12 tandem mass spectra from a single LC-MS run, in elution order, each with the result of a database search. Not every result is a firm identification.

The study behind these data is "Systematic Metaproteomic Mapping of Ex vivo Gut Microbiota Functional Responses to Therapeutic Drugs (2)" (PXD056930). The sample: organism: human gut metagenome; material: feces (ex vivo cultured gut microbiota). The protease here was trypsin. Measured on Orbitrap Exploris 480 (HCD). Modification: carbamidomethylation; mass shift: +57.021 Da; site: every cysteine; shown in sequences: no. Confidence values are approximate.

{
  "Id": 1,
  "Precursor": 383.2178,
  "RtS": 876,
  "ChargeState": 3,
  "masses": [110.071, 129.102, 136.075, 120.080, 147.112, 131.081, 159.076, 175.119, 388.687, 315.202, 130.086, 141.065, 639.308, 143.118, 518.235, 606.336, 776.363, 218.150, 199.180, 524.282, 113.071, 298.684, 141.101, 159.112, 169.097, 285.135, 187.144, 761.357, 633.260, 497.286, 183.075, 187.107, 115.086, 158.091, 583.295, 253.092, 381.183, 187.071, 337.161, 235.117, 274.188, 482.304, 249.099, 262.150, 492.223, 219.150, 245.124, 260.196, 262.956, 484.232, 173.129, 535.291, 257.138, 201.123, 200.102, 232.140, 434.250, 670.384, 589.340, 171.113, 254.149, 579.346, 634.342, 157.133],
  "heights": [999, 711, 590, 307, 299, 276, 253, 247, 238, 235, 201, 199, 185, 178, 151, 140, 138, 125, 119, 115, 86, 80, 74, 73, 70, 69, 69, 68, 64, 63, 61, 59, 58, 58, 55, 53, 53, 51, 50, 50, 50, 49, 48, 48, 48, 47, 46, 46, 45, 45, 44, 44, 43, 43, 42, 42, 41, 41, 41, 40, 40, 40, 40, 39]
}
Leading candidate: AQHFVIHPAK [0.99]
Molecular formula: C54H82N16O12
Precursor mass error: +1.5 ppm
Peak identities: imm(H) 110.071 | imm(F) 120.080 | y1-H2O+ 129.102 | y1-NH3+ 130.086 | y1+ 147.112 | b2-NH3+ 183.075 | b2+ 200.102 | y2-NH3+ 201.123 | y2+ 218.150 | y3+ 315.202 | b3+ 337.161 | y4-H2O+ 434.250 | b4+ 484.232 | int. HFVI 497.286 | b5+ 583.295

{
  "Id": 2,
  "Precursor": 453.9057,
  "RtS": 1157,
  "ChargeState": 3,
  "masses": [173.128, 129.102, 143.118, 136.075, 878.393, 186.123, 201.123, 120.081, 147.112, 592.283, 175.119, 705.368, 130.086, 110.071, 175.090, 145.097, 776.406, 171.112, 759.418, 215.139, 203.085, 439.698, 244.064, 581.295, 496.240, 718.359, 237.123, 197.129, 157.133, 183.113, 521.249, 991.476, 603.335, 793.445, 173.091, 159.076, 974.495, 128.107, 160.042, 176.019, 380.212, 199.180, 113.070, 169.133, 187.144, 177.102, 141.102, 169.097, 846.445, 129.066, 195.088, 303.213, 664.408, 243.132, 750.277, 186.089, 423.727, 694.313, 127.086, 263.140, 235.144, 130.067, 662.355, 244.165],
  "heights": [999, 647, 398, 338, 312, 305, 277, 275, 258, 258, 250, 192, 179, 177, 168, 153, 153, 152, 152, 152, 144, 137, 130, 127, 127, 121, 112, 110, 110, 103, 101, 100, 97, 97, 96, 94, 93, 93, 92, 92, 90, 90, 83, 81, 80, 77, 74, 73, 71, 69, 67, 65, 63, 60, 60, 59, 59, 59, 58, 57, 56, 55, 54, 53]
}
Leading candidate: NVTAGASPMDIKR [0.90]
Molecular formula: C56H98N18O19S
Precursor mass error: -1.7 ppm
Peak identities: y1+ 175.119 | a2+ 186.123 | y2+ 303.213 | y6++ 380.212 | y7++ 423.727 | y5+ 662.355 | y6+ 759.418 | y7+ 846.445 | y9+ 974.495

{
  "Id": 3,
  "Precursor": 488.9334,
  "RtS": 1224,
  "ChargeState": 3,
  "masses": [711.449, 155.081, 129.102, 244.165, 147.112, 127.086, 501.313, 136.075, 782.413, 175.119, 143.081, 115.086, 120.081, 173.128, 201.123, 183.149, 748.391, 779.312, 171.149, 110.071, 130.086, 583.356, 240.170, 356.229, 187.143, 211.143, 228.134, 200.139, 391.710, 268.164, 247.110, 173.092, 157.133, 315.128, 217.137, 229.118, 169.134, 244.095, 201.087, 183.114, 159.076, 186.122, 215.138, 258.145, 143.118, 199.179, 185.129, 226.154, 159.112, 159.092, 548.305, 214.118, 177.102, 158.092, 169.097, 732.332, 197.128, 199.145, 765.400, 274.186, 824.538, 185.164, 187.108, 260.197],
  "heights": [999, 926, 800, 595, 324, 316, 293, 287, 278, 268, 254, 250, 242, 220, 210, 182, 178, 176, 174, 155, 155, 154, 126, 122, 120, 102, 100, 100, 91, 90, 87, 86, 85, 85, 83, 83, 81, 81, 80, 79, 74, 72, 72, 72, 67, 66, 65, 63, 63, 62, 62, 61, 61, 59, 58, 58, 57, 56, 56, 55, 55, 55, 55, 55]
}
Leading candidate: AAAENIIPHTTGAAK [0.90]
Molecular formula: C63H105N19O21
Precursor mass error: +3.5 ppm
Peak identities: imm(H) 110.071 | a2+ 115.086 | y1-H2O+ 129.102 | y1-NH3+ 130.086 | b2+ 143.081 | y1+ 147.112 | a3+ 186.122 | y2-H2O+ 200.139 | y2-NH3+ 201.123 | b3+ 214.118 | y8++ 391.710 | y6+ 548.305 | y8+ 782.413
Probably co-isolated: GPIPLPTRK (2+), giving b2+ 155.081 | b3+ 268.164 | y4+ 501.313 | y6+ 711.449 | y7+ 824.538

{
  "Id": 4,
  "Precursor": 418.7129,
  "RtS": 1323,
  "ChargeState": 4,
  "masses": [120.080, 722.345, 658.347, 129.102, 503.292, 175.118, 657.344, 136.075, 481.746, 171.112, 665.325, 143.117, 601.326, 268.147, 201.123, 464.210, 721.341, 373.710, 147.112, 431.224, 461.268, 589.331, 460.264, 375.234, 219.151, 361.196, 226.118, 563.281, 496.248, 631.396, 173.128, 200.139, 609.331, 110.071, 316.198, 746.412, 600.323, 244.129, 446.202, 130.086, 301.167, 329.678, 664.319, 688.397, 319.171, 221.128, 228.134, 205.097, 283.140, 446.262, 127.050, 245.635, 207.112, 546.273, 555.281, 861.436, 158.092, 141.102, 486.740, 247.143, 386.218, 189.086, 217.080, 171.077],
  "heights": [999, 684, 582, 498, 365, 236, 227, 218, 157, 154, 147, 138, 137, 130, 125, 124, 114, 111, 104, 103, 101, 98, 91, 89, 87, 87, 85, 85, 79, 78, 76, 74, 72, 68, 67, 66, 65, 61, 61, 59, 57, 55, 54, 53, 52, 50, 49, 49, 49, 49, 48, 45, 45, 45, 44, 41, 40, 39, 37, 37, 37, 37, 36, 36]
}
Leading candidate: GDKYVFTDDKGASIR [0.99]
Molecular formula: C73H114N20O25
Precursor mass error: -2.3 ppm
Peak identities: imm(F) 120.080 | imm(Y) 136.075 | y1-NH3+ 158.092 | y1+ 175.118 | b3-H2O+ 283.140 | y6++ 316.198 | y7++ 373.710 | y3+ 375.234 | y8++ 431.224 | b4-H2O+ 446.202 | b4+ 464.210 | y9++ 481.746 | y5+ 503.292 | y10-H2O++ 546.273 | y10++ 555.281 | b5+ 563.281 | y7+ 746.412 | y8+ 861.436

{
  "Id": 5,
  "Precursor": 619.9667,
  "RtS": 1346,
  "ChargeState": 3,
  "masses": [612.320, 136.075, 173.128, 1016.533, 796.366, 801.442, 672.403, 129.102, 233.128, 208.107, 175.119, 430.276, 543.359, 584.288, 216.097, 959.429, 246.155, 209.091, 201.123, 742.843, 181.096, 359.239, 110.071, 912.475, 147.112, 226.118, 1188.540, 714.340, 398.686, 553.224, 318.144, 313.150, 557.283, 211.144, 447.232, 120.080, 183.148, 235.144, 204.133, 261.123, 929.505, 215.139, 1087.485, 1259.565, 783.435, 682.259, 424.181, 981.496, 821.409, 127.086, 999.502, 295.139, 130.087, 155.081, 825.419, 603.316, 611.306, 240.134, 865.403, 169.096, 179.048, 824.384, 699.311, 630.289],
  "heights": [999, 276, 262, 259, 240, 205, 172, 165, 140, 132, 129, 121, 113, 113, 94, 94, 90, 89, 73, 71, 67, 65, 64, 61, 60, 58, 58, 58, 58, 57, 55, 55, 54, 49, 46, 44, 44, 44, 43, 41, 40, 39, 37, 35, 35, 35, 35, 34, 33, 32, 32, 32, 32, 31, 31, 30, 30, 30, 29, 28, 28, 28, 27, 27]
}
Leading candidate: IPYGPAATQYPDHSANR [0.99]
Molecular formula: C82H120N24O26
Precursor mass error: -1.2 ppm
Peak identities: imm(H) 110.071 | imm(Y) 136.075 | y1+ 175.119 | a2+ 183.148 | b2+ 211.144 | int. GPA 226.118 | int. PAA 240.134 | int. PYG 318.144 | y7++ 398.686 | y4+ 447.232 | y5+ 584.288 | y11++ 630.289 | y6+ 699.311 | y13++ 714.340 | y14++ 742.843 | y7+ 796.366 | y15++ 824.384 | y8+ 959.429 | y9+ 1087.485 | y10+ 1188.540 | y11+ 1259.565

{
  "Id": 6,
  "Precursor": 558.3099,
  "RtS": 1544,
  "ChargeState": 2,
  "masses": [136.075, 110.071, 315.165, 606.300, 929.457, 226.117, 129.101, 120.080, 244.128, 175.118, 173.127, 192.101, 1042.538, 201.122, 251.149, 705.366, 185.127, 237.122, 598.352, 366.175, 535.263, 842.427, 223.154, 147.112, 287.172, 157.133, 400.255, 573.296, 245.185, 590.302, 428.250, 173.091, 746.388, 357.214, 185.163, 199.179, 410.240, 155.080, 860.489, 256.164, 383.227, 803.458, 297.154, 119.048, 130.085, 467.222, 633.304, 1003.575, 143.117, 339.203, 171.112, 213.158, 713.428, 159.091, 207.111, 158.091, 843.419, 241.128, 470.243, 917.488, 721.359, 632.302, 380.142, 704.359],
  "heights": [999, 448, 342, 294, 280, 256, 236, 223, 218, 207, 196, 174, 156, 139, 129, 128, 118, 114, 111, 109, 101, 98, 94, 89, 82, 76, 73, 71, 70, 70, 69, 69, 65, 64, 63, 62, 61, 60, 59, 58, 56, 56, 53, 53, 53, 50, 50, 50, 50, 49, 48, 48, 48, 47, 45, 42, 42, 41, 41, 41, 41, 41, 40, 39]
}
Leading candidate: VLISAPAGEMK [0.80]; anything else [0.20]
Peak identities: y1-H2O+ 129.101 | y1-NH3+ 130.085 | y1+ 147.112 | a2+ 185.163 | b2+ 213.158 | y5+ 535.263 | y6+ 632.302

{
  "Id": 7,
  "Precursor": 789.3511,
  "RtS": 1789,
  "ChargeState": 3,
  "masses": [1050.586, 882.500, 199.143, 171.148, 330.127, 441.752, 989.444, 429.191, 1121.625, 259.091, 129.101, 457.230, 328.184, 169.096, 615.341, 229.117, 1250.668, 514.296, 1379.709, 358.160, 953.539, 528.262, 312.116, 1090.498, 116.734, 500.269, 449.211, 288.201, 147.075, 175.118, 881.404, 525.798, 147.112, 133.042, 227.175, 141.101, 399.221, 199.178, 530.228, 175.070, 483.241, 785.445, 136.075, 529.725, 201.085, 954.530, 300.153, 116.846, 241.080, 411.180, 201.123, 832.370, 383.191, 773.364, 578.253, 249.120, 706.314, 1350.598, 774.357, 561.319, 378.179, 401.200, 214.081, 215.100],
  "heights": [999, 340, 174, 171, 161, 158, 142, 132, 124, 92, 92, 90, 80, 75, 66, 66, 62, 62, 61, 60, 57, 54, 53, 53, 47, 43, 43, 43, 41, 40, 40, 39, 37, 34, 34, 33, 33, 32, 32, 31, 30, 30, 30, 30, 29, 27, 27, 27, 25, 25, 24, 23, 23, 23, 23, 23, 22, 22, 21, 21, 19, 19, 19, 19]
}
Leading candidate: SSGCNVVDVDDKTPWQEACAK [0.90]
Molecular formula: C97H152N28O37S2
Precursor mass error: +0.0 ppm
Peak identities: y1-H2O+ 129.101 | imm(C(cam)) 133.042 | a2+ 147.075 | y1+ 147.112 | b2+ 175.070 | y2-NH3+ 201.123 | b3-H2O+ 214.081 | y3+ 378.179 | y4+ 449.211 | y5+ 578.253 | y6+ 706.314 | y13++ 774.357 | y15++ 881.404 | y8+ 989.444 | y9+ 1090.498
Probably co-isolated: VVEEAPAPGITPELR (2+), giving y1+ 175.118 | b2+ 199.143 | y2+ 288.201 | b3+ 328.184 | y4+ 514.296 | b5+ 528.262 | y5+ 615.341 | y7+ 785.445 | y8+ 882.500 | y9+ 953.539 | y10+ 1050.586 | y11+ 1121.625 | y12+ 1250.668 | y13+ 1379.709

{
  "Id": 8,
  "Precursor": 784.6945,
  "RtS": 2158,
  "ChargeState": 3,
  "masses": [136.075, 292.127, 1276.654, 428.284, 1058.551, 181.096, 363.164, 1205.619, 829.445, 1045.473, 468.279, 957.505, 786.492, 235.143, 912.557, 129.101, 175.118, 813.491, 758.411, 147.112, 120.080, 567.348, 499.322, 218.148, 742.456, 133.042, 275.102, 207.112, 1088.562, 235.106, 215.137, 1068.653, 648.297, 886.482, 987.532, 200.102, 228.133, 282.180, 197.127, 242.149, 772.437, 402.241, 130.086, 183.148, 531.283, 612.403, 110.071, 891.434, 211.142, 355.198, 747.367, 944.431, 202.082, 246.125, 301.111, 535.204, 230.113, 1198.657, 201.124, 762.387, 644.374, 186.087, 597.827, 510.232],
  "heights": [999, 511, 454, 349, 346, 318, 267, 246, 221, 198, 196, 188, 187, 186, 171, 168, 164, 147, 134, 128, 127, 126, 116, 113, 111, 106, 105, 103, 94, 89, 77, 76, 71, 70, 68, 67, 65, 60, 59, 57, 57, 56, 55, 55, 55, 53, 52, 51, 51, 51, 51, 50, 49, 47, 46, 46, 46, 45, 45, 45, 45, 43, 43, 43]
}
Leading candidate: YVSDSFRDCFALECEAVKR [0.90]
Molecular formula: C101H154N28O33S2
Precursor mass error: -2.5 ppm
Peak identities: imm(F) 120.080 | imm(C(cam)) 133.042 | imm(Y) 136.075 | y1+ 175.118 | a2+ 235.143 | y6+ 762.387 | y7+ 891.434 | y15++ 944.431 | y17++ 1045.473 | y10-NH3+ 1205.619
Probably co-isolated: YAGQDIVSNASCTTNCLAPLAK (3+), giving y1+ 147.112 | y2+ 218.148 | b2+ 235.106 | b3+ 292.127 | y4+ 428.284 | y5+ 499.322 | y6+ 612.403 | b6+ 648.297 | b7+ 747.367 | y7+ 772.437 | y8+ 886.482

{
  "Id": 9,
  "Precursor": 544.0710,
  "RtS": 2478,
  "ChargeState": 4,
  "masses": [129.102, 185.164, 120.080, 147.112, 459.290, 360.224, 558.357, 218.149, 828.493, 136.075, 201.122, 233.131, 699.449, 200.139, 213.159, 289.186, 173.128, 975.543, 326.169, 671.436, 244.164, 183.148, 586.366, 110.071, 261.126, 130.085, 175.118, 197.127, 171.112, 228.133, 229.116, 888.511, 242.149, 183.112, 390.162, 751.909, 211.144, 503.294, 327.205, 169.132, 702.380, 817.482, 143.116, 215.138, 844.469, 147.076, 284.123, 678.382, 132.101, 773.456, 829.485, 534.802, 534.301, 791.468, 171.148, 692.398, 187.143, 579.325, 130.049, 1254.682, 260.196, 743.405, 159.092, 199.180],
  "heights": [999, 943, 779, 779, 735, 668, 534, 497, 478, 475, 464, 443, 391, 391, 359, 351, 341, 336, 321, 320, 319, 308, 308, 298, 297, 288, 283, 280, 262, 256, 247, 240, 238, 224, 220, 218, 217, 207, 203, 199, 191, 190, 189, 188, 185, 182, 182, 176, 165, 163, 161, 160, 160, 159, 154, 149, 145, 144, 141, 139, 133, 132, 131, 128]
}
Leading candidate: VINIHTIKPLDEELVVAAAK [0.99]
Molecular formula: C99H169N25O29
Precursor mass error: +1.4 ppm
Peak identities: imm(H) 110.071 | y1-H2O+ 129.102 | y1-NH3+ 130.085 | y1+ 147.112 | a2+ 185.164 | y2-H2O+ 200.139 | y2-NH3+ 201.122 | b2+ 213.159 | y2+ 218.149 | int. VAA 242.149 | y3+ 289.186 | int. PLD 326.169 | b3+ 327.205 | y4+ 360.224 | y5+ 459.290 | y6+ 558.357 | y11++ 579.325 | y7+ 671.436 | b6+ 678.382 | b13-NH3++ 743.405 | b13++ 751.909 | b7-H2O+ 773.456 | b7+ 791.468 | y12+ 1254.682

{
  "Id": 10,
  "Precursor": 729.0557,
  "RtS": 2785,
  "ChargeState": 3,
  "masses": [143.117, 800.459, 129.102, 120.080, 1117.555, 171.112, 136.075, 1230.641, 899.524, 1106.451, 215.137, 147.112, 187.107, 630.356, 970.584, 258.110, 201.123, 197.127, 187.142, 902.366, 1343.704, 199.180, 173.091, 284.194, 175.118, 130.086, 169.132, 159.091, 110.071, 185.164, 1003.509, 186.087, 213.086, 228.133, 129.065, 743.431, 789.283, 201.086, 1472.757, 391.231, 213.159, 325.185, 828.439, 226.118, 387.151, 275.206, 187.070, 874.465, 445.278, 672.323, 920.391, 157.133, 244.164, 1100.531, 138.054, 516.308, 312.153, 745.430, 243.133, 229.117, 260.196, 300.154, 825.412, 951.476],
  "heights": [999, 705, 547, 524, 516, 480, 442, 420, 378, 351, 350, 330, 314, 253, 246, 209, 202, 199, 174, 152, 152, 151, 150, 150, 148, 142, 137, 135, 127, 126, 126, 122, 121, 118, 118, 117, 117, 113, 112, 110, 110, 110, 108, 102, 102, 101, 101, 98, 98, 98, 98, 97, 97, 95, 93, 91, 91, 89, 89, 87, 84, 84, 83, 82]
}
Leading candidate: GILTAEGAEIINEENWGLKK [0.99]
Molecular formula: C97H157N25O32
Precursor mass error: +1.2 ppm
Peak identities: y1-H2O+ 129.102 | y1-NH3+ 130.086 | a2+ 143.117 | y1+ 147.112 | imm(W) 159.091 | b2+ 171.112 | y2+ 275.206 | b3+ 284.194 | int. EGAE 387.151 | y6+ 745.430 | y7+ 874.465 | y17++ 951.476 | y8+ 1003.509 | y9-NH3+ 1100.531 | y9+ 1117.555 | y10+ 1230.641 | y12+ 1472.757

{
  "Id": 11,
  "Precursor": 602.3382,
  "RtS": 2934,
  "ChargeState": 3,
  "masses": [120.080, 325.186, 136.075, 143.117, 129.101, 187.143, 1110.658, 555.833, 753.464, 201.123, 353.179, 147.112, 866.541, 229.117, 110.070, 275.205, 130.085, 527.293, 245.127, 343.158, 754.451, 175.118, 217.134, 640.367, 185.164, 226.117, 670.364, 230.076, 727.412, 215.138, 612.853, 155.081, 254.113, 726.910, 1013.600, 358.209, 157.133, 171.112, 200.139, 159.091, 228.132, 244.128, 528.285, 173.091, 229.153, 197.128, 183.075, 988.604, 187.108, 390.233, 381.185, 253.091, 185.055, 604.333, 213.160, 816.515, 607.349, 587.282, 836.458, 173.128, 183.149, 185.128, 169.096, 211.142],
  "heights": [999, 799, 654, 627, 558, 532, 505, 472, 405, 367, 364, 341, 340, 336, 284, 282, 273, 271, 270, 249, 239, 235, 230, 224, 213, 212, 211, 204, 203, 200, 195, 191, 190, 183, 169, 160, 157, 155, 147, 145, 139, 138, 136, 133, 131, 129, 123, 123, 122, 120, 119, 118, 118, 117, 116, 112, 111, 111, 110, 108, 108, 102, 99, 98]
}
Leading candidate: [-17.0265]-QAAVLDNPFILLHDKK [0.99]
Molecular formula: C84H133N21O23
Precursor mass error: +2.5 ppm
Peak identities: imm(H) 110.070 | imm(F) 120.080 | y1-H2O+ 129.101 | y1-NH3+ 130.085 | int. AV-CO 143.117 | y1+ 147.112 | a2+ 155.081 | int. AV 171.112 | b2+ 183.075 | int. VL-CO 185.164 | y3-NH3++ 187.108 | int. LD-CO 201.123 | int. VL 213.160 | int. PF-CO 217.134 | a3+ 226.117 | int. LD 229.117 | int. DN 230.076 | int. DK 244.128 | int. PF 245.127 | int. HD 253.091 | b3+ 254.113 | y2+ 275.205 | a4+ 325.186 | int. LDN 343.158 | b4+ 353.179 | int. PFI 358.209 | int. HDK 381.185 | y3+ 390.233 | y4+ 527.293 | y9++ 555.833 | y10-NH3++ 604.333 | y10++ 612.853 | y5+ 640.367 | y11++ 670.364 | y12++ 726.910 | y12++ iso1 727.412 | y6+ 753.464 | y7+ 866.541 | y8+ 1013.600 | y9+ 1110.658

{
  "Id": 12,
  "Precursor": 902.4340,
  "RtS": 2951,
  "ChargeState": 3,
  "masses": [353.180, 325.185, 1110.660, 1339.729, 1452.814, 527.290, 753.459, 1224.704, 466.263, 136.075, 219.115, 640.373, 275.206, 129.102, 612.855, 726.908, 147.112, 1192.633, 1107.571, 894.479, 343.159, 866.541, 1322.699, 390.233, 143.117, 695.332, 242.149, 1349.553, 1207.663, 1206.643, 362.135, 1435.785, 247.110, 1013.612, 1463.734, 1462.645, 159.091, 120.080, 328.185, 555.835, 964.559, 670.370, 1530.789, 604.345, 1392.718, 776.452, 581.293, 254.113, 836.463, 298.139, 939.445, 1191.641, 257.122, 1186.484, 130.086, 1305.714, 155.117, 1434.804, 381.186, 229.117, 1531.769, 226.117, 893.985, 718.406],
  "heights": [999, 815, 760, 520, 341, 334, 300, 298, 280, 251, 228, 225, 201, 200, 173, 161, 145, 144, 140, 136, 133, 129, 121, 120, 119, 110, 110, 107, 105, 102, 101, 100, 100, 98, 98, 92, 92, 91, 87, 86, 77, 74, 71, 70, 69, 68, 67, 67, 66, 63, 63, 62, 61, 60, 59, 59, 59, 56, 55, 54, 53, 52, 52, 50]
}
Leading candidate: M[+15.9949]VDVSDDSLYTAWVGSNFKLEGQK [0.90]
Molecular formula: C119H181N29O41S
Precursor mass error: +4.1 ppm
Peak identities: imm(F) 120.080 | y1-H2O+ 129.102 | y1-NH3+ 130.086 | imm(Y) 136.075 | y1+ 147.112 | imm(W) 159.091 | a2+ 219.115 | b2+ 247.110 | b3-CH4SO+ 298.139 | b3+ 362.135 | y10+ 1107.571 | y11+ 1206.643 | y12+ 1392.718